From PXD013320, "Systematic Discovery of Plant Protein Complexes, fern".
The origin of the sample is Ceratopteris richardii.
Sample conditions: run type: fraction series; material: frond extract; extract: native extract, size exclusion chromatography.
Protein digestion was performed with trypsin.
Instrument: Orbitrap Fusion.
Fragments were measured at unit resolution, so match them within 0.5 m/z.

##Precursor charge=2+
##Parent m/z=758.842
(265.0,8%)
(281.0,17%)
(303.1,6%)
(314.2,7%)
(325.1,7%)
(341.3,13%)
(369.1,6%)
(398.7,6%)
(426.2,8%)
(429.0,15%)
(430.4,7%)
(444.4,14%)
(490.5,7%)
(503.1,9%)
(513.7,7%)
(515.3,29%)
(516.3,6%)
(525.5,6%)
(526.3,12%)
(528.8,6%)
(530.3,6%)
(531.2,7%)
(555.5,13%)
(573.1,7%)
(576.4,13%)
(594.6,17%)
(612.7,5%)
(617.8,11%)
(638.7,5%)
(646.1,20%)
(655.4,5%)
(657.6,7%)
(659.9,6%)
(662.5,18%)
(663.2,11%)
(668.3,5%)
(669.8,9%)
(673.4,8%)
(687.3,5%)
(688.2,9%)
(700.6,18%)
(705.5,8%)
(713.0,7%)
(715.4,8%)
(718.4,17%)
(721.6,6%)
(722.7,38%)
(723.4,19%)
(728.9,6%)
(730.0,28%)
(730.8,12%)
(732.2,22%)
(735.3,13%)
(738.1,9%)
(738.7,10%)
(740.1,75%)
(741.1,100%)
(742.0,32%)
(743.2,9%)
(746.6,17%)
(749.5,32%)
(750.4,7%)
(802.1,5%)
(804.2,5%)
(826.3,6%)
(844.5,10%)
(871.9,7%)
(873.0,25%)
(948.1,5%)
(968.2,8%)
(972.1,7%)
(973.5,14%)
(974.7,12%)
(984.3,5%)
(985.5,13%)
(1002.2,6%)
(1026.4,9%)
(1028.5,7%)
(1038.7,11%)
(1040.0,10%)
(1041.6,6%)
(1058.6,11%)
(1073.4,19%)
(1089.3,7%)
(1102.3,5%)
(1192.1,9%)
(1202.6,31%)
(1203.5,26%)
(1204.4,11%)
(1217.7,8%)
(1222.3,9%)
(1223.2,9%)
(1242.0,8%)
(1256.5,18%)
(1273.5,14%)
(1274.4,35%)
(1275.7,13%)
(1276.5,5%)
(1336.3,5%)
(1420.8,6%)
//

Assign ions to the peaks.
444.4,y4
515.3,y5 +A
715.4,y7 +TV
844.5,y8 +E
973.5,y9 +E
1274.4,y12 +ADD
314.2,b4
429.0,b5 +D
802.1,b8 +DEE
1002.2,b10 +TV
1073.4,b11 +A
1202.6,b12 +E
1273.5,b13 +A
426.2,y4-H2O
826.3,y8-H2O
526.3,b6-H2O
984.3,b10-H2O
985.5,b10-NH3
673.4,y13²⁺ or b7
1256.5,b13-NH3 or y12-H2O
749.5,prec-H2O²⁺

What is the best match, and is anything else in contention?
GNAADDEETVAEAPK (prob. 0.99)

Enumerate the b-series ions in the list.
b4, b5, b8, b10, b11, b12 and b13.